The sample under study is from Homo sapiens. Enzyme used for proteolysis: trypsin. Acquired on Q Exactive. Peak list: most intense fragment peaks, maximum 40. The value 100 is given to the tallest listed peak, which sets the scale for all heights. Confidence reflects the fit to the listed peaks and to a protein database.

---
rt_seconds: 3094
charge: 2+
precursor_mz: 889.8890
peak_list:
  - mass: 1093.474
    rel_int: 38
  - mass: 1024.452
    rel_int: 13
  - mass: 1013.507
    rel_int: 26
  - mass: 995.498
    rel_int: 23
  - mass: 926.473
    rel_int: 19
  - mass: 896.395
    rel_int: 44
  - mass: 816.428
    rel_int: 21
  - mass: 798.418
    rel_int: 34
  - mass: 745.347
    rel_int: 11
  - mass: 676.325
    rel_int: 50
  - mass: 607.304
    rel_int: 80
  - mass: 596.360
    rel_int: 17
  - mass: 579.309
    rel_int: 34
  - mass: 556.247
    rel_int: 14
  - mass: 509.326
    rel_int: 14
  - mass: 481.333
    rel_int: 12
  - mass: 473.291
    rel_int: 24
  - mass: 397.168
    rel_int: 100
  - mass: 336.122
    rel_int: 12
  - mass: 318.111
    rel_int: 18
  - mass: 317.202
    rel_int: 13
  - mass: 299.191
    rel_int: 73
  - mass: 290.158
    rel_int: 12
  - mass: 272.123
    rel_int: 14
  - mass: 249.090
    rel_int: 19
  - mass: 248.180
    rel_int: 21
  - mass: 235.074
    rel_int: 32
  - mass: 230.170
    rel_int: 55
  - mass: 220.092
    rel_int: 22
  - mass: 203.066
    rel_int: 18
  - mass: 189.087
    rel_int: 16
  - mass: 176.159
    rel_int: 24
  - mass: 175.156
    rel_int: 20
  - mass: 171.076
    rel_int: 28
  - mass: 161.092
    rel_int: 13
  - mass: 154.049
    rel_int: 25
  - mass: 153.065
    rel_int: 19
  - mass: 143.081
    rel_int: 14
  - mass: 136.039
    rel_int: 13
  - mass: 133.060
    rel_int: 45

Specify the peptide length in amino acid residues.
Length: 14 residues.

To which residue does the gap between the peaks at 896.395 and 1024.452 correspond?
The match is glutamine (Q): gap 128.057, residue mass 128.059.

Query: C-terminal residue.
N = asparagine.

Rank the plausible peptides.
- [+229.1629]-S[+79.9663]PISSDQSLSM[+15.9949]TSN: 99%

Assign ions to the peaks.
133.060 = y1, 161.092 = int(TS-CO), 171.076 = int(TS-H2O), 189.087 = int(TS), 203.066 = y2-NH3, 220.092 = y2, 230.170 = intact tag, 235.074 = int(SM[+15.9949]), 249.090 = int(M[+15.9949]T), 318.111 = int(SM[+15.9949]T-H2O), 336.122 = int(SM[+15.9949]T), 397.168 = b1, 509.326 = b3-H3PO4, 579.309 = a3, 596.360 = b4-H3PO4, 607.304 = b3, 676.325 = b4-H2O, 798.418 = b6-H3PO4, 896.395 = b6, 926.473 = b7-H3PO4, 1013.507 = b8-H3PO4, 1024.452 = b7, 1093.474 = b8-H2O

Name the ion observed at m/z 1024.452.
The ion at m/z 1024.452 is b7, corresponding to the first 7 residues (SPISSDQ), charge 1+.

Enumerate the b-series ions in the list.
b1, b3, b6 and b7.